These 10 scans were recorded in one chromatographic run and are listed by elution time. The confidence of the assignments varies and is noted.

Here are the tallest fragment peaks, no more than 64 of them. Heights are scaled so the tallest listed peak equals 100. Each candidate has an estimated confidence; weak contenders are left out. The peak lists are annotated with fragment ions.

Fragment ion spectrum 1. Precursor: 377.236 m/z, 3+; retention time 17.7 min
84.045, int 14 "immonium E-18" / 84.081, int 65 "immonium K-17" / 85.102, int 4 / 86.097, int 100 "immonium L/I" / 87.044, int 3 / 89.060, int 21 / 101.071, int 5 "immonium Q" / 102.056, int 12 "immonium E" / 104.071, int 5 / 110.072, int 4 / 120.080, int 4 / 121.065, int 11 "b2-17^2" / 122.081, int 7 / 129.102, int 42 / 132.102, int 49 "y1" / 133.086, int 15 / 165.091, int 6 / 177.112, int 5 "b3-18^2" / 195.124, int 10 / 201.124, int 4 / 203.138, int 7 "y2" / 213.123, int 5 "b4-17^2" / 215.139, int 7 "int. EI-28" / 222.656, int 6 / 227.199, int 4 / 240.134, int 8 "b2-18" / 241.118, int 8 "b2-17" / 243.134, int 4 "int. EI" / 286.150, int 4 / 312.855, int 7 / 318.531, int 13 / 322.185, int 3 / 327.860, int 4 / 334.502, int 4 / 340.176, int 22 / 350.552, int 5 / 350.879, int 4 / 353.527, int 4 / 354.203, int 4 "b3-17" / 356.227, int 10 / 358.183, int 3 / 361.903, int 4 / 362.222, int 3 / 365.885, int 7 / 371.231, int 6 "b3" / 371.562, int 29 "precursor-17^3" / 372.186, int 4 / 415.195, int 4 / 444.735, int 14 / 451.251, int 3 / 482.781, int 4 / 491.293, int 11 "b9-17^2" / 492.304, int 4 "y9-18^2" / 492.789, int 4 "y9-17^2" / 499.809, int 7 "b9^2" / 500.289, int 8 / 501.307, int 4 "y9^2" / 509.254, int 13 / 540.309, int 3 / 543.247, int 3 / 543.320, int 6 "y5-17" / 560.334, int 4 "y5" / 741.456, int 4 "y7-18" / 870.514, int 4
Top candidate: KEIAKKTQAL (very strong, 99%)
Molecular formula: C50H92N14O15 | Backbone bonds with an ion: 5 of 9 | Precursor neutral mass: 1128.686 Da

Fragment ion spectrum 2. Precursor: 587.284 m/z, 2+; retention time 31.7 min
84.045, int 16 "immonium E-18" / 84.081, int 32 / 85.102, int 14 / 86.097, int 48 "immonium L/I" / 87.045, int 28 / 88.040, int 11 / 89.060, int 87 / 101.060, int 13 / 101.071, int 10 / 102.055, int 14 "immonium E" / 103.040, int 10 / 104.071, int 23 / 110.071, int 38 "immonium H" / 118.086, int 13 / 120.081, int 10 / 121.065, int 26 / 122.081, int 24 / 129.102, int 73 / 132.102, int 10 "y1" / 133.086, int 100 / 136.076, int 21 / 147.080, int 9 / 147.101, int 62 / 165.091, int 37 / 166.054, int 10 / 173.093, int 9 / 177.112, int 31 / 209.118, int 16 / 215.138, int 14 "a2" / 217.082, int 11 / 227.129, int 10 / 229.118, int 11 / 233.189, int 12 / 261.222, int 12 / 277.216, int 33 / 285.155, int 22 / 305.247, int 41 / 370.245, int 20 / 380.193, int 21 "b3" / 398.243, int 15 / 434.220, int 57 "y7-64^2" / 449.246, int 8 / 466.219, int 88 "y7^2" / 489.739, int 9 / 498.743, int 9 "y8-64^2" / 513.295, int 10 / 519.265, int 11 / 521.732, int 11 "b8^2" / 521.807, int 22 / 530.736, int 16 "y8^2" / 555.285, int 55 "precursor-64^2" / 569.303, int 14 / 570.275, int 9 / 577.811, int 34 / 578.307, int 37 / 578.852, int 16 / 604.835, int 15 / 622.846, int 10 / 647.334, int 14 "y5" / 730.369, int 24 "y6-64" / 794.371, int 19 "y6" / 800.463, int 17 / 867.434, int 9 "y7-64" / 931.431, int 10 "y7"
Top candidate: LEHM[Oxidation]ETERL (very strong, 99%)
Molecular formula: C48H80N14O18S | Backbone bonds with an ion: 5 of 8 | Precursor neutral mass: 1172.553 Da

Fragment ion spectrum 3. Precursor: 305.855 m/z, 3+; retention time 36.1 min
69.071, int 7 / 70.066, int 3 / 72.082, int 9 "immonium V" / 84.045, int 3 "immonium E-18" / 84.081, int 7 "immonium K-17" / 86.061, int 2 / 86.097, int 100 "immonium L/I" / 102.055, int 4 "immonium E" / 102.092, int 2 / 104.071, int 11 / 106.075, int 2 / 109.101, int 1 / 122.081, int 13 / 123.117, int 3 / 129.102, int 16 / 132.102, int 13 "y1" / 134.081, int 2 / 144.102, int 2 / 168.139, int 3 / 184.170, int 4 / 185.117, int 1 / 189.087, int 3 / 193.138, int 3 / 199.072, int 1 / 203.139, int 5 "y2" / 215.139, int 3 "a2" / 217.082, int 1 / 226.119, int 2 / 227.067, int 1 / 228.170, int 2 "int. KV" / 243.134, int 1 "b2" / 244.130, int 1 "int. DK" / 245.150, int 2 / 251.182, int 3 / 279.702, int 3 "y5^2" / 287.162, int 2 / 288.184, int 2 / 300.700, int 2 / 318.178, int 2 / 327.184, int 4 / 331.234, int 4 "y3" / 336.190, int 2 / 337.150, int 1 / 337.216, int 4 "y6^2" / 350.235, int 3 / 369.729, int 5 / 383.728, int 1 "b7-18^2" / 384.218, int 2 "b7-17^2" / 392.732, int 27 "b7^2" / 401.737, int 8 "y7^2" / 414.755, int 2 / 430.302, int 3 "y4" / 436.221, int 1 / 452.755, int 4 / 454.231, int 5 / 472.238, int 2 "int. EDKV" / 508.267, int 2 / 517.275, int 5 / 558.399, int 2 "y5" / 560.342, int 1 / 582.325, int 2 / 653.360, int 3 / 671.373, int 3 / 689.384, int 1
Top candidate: IEDKVKAL (moderate, 65%); alternatively LEDKVKAL (very weak, 35%)
Precursor neutral mass: 914.543 Da

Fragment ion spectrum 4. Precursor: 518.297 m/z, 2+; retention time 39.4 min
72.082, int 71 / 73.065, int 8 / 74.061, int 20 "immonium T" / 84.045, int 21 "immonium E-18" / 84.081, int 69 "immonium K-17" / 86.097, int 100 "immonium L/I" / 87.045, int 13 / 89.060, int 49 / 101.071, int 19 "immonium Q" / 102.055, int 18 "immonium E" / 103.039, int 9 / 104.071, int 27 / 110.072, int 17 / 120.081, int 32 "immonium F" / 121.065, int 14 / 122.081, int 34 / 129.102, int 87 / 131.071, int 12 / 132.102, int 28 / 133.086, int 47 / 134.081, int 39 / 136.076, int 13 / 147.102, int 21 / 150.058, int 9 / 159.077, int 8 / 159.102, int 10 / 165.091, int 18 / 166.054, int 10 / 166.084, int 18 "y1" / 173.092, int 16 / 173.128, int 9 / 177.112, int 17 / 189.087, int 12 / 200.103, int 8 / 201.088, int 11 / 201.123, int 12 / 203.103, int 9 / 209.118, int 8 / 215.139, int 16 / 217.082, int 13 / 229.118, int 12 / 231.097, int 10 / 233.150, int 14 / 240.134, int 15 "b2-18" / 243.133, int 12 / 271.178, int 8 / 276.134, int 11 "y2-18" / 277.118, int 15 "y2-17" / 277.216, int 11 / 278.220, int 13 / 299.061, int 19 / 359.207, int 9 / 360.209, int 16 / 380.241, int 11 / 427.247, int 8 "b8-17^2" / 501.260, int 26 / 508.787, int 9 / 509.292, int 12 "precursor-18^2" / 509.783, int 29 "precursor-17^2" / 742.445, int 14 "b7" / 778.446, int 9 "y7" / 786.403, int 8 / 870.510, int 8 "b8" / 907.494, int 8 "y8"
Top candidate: KEKLATAQF (very strong, 99%)
Molecular formula: C47H78N12O14 | Backbone bonds with an ion: 4 of 8 | Precursor neutral mass: 1034.579 Da

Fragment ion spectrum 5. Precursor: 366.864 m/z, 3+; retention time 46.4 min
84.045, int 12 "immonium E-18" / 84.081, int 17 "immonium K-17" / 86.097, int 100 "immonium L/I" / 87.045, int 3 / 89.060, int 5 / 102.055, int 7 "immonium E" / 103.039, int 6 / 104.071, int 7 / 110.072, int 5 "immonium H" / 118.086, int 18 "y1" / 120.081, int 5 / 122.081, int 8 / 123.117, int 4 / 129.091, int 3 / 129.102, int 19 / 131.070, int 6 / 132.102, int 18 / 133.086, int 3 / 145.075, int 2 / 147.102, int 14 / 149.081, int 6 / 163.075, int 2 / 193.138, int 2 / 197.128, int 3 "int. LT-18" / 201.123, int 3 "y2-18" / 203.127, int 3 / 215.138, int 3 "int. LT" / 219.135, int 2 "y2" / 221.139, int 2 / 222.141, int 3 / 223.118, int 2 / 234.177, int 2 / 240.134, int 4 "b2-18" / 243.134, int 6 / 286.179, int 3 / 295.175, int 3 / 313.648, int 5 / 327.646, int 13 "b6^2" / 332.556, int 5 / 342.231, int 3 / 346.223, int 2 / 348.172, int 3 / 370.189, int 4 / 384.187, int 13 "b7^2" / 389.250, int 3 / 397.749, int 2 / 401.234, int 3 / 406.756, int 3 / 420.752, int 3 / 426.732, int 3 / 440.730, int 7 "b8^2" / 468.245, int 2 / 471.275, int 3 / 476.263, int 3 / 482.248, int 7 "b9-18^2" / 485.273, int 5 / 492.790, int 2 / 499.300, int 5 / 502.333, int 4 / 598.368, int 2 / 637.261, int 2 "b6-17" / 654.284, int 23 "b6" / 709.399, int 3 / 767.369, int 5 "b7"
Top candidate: KEDGSHILTV (strong, 90%)
Molecular formula: C47H79N13O17 | Backbone bonds with an ion: 4 of 9 | Precursor neutral mass: 1097.570 Da

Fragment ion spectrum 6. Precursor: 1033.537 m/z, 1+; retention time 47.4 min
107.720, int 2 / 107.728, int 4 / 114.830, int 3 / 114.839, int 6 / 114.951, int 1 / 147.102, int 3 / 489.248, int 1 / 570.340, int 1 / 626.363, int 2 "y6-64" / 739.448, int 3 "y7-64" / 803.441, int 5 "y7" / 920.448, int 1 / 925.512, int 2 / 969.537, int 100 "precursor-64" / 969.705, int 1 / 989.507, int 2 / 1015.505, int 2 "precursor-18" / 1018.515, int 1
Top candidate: TEIGPRM[Oxidation]TL (weak, 60%); alternatively LEALVGRM[Oxidation]E (very weak, 10%)
Precursor neutral mass: 1032.530 Da

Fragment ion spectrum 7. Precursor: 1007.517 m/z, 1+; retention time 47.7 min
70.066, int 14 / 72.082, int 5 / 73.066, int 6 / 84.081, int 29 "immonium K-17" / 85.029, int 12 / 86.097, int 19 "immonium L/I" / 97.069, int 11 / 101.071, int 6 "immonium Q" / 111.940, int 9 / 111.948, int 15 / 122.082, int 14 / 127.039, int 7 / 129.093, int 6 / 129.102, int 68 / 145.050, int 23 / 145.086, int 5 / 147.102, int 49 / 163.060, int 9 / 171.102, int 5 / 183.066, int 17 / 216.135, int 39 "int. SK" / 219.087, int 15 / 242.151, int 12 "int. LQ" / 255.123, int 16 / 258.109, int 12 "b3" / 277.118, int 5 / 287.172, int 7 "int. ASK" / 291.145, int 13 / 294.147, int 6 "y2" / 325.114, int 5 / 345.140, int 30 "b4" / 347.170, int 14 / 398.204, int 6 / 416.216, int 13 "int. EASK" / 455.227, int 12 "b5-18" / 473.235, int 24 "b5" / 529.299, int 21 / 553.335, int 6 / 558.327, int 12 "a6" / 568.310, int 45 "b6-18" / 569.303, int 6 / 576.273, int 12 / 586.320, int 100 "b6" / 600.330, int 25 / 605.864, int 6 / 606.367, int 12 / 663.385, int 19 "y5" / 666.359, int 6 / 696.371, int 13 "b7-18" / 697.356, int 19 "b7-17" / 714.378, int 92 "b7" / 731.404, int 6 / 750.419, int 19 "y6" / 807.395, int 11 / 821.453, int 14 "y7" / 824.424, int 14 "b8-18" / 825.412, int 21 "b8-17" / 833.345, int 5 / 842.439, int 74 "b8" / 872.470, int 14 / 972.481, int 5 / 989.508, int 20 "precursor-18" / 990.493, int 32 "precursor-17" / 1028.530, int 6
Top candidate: GEASKLQQF (very strong, 99%)
Molecular formula: C44H70N12O15 | Backbone bonds with an ion: 7 of 8 | Precursor neutral mass: 1006.510 Da

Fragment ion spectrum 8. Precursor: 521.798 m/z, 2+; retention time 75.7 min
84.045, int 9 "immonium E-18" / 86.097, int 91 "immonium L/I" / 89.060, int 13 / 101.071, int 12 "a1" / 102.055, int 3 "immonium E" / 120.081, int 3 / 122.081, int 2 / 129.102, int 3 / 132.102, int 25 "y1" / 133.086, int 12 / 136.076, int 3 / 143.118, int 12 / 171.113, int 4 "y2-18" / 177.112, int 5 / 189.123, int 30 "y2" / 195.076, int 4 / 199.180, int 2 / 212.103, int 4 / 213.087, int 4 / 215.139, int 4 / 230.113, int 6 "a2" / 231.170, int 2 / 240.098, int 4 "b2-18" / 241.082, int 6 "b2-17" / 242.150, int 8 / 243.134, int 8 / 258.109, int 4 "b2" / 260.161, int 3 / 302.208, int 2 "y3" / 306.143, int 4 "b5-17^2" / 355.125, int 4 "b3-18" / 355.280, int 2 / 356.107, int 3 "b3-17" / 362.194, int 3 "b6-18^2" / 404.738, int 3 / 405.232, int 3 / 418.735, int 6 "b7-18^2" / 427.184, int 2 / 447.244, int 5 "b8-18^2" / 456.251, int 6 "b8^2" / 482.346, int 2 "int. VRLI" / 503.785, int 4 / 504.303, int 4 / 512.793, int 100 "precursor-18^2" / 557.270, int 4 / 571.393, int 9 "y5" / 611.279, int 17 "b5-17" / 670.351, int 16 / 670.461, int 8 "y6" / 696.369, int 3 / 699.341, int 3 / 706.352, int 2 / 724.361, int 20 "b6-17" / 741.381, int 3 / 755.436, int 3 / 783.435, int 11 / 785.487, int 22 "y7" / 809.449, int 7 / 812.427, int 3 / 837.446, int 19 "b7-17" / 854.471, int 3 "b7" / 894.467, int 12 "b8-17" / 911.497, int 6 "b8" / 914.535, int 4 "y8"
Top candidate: QEDVRLIGL (very strong, 99%)
Molecular formula: C45H79N13O15 | Backbone bonds with an ion: 7 of 8 | Precursor neutral mass: 1041.581 Da

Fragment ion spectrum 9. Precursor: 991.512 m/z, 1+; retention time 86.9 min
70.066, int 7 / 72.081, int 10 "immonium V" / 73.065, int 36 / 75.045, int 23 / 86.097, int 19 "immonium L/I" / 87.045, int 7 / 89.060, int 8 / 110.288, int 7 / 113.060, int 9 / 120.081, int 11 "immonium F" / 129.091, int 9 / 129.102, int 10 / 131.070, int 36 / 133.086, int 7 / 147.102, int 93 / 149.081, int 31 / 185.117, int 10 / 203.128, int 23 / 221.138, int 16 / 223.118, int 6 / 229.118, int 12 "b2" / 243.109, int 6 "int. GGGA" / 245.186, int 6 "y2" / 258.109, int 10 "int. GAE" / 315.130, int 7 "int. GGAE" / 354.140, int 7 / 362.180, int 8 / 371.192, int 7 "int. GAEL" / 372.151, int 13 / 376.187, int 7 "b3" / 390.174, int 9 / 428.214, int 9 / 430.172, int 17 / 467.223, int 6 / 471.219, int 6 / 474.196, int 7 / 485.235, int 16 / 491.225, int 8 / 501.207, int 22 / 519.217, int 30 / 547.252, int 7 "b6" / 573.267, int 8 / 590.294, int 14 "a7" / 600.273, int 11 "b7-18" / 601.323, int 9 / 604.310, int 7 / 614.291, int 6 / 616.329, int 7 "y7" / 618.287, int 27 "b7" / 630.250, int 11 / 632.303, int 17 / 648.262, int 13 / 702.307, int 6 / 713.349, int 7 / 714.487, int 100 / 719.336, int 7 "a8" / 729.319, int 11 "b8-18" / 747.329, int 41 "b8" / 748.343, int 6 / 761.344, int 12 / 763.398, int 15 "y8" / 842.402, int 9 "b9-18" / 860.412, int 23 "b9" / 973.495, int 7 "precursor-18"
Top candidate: VEFGGGAELL (very strong, 99%)
Molecular formula: C45H70N10O15 | Backbone bonds with an ion: 6 of 9 | Precursor neutral mass: 990.505 Da

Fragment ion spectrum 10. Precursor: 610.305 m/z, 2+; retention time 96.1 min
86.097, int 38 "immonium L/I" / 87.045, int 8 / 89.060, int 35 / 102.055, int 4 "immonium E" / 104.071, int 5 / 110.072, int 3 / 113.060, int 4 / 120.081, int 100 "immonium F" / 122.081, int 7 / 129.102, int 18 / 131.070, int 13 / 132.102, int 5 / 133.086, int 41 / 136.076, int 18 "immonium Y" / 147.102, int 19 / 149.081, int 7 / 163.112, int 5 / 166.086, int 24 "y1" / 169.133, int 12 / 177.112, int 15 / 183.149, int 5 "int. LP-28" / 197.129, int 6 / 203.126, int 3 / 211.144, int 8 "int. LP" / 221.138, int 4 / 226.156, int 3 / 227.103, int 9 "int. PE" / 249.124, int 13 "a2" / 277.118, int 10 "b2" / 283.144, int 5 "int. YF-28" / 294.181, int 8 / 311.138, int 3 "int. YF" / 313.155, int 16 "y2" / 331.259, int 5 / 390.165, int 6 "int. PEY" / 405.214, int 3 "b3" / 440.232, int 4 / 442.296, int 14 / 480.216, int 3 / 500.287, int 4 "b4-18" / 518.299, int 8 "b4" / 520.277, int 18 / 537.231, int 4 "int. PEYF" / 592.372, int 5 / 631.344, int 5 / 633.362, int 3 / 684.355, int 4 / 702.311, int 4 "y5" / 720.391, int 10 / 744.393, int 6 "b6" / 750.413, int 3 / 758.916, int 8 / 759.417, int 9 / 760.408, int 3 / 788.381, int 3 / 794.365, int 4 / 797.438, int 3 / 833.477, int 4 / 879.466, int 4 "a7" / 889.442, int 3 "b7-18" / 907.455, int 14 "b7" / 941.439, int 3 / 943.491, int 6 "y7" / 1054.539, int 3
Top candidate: FEKLPEYFF (very strong, 99%)
Molecular formula: C63H82N10O15 | Backbone bonds with an ion: 6 of 8 | Precursor neutral mass: 1218.595 Da

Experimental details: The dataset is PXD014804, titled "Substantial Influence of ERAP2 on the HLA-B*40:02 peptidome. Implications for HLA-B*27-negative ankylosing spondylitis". The sample derives from Homo sapiens. The study asks how the aminopeptidase ERAP2 shapes the peptide repertoire presented by HLA-B*40:02, an MHC class I allele linked to ankylosing spondylitis. HLA-B*40:02-bound peptides from wild-type and CRISPR ERAP2-knockout C1R-B*40:02 transfectant cells were compared by label-free quantitative LC-MS/MS, with three independent preparations per cell line. The sample: strain: HMy2.C1R transfected with HLA-B*40:02; material: B lymphoblastoid cells; extract: HLA class I-bound peptides (W6/32 immunoaffinity, acid elution). Digestion: none; peptides measured without protease treatment. Mass spectrometer: Q Exactive. Fragmentation method: HCD.